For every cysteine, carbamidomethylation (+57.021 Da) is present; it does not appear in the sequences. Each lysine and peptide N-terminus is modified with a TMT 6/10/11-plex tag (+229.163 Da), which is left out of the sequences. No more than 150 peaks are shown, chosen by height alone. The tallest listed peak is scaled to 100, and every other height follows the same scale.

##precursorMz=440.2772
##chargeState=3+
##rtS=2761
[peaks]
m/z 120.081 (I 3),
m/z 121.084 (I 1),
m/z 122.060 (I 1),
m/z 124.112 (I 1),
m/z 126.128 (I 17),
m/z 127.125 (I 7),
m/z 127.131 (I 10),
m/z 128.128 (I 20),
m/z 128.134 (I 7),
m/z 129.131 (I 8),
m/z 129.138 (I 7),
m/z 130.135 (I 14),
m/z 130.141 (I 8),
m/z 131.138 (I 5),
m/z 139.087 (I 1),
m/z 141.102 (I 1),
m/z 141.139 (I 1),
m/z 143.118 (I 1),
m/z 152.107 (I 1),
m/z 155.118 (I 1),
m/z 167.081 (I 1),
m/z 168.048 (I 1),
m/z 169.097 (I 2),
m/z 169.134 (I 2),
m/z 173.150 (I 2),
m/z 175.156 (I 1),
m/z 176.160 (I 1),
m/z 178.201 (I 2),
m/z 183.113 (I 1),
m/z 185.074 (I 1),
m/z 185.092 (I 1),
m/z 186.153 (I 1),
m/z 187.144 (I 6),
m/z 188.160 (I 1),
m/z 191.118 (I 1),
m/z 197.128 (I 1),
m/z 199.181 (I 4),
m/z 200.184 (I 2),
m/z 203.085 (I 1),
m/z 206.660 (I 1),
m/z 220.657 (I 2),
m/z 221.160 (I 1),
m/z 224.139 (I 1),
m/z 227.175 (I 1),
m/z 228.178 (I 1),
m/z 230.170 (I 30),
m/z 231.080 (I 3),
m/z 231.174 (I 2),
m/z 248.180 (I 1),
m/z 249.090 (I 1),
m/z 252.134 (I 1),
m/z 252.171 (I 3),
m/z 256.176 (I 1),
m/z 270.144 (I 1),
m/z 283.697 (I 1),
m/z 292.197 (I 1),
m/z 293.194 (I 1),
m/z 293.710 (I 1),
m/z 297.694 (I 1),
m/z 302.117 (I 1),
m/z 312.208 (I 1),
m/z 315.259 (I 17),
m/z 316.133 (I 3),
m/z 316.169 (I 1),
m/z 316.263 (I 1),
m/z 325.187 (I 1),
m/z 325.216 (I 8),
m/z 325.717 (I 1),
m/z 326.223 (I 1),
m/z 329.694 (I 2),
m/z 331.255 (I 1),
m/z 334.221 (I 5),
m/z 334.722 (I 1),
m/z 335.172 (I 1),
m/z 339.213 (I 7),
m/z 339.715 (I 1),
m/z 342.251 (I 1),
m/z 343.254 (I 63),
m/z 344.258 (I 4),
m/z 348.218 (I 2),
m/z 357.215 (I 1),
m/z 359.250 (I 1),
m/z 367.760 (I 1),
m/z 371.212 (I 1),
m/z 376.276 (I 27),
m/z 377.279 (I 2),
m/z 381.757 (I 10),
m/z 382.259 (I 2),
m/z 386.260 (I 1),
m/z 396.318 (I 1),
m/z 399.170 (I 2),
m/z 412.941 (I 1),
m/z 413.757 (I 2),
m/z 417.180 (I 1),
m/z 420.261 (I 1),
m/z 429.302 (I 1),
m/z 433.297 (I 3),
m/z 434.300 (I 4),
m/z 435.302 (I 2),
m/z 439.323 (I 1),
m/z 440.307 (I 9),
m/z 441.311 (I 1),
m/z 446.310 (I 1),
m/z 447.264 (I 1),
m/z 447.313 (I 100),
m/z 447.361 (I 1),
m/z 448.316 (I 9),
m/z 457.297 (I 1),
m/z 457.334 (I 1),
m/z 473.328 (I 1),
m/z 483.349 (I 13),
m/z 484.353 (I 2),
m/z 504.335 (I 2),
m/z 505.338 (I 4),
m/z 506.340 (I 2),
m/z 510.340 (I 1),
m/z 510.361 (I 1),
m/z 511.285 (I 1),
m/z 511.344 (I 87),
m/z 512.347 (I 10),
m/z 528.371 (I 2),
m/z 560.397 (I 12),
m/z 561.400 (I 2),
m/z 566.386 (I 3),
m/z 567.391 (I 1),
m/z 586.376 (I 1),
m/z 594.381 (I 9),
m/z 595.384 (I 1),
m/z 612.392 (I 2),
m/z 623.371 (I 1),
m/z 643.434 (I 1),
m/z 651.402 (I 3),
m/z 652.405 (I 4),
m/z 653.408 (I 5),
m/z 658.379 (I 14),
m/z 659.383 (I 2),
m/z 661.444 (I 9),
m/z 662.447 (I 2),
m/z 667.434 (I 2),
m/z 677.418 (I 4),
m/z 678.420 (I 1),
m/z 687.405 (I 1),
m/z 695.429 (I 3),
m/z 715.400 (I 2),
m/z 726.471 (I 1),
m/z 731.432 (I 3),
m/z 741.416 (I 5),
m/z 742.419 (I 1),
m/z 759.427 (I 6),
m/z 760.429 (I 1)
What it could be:
  IPAM[+15.9949]TIAK (prob. 0.99)
Calculated monoisotopic mass: 1317.8096 Da | Precursor mass error: +0.1 ppm | Protein match: 60 kDa heat shock protein, mitochondrial (Hspd1, P63038) | Protein positions: 474-481 | Species: Mus musculus | Stretches of unproven order: P2-A3
Peak identities: 447.313: y2, 511.344: b3, 343.254: b1, 230.170: cleaved tag, 376.276: y1, 128.128: reporter, 126.128: reporter, 315.259: a1, 130.135: reporter, 658.379: b4, 483.349: a3, 560.397: y3, 512.347: b3 M+1, 127.131: reporter, 661.444: y4, 448.316: y2 M+1, 594.381: b4-CH4SO, 129.131: reporter, 130.141: reporter, 128.134: reporter, 127.125: reporter, 129.138: reporter, 759.427: b5, 131.138: reporter, 741.416: b5-H2O, 344.258: b1 M+1, 695.429: b5-CH4SO, 231.080: internal M[+15.9949]T-H2O, 316.133: internal PAM[+15.9949], 731.432: a5, 377.279: y1 M+1, 169.097: internal PA, 659.383: b4 M+1, 662.447: y4 M+1, 231.174: cleaved tag M+1, 561.400: y3 M+1, 484.353: a3 M+1, 595.384: b4-CH4SO M+1, 141.102: internal PA-CO, 760.429: b5 M+1, 316.263: a1 M+1, 249.090: internal M[+15.9949]T, 429.302: y2-H2O, 742.419: b5-H2O M+1, 643.434: y4-H2O, 359.250: y1-NH3, 417.180: internal PAM[+15.9949]T

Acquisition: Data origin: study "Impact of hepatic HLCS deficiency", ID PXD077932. The biological material was derived from Mus musculus. Sample conditions: run type: fraction series; material: liver; genotype: Hlcs floxed; time: 24 h fasted; tmt mix: eGFP-injected control and iCre-injected Hlcs liver knockout; fraction: 10. The proteins had been digested by trypsin. Mass spectrometer: Orbitrap Fusion Lumos. Fragmentation method: HCD.